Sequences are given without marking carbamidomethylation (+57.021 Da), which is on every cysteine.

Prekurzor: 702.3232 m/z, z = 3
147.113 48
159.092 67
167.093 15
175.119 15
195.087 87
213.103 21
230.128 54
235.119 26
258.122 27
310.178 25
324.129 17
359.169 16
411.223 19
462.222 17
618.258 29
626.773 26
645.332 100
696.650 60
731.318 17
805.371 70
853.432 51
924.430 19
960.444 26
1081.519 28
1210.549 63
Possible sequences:
#1 WATHGRPSDEN(+0.98)AHPHTYK, probability 0.90
Protein: Glutamine--fructose-6-phosphate aminotransferase [isomerizing] (glmS, A0AAE6FX39); Species: Myxococcus xanthus; Observed mass: 2103.948 Da; Order taken from the database: W1-A2, G5-N11, A12-H13, P14-H15
Ion assignments: 645.332 is y_5, 195.087 is int HG, 805.371 is y_14(2+), 159.092 is immonium W, 696.650 is parent-NH3(3+), 230.128 is a_2, 853.432 is y_7, 147.113 is y_1, 618.258 is b_11-NH3(2+), 258.122 is b_2, 235.119 is int HP, 626.773 is b_11(2+), 310.178 is y_2, 411.223 is y_3, 924.430 is y_16(2+), 324.129 is int N(+0.98)AH, 359.169 is b_3, 167.093 is int HG-CO

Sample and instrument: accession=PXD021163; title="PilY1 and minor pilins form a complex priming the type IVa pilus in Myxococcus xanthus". Organism: Myxococcus xanthus DK 1622. Enzyme: trypsin. Acquisition was done on Q Exactive.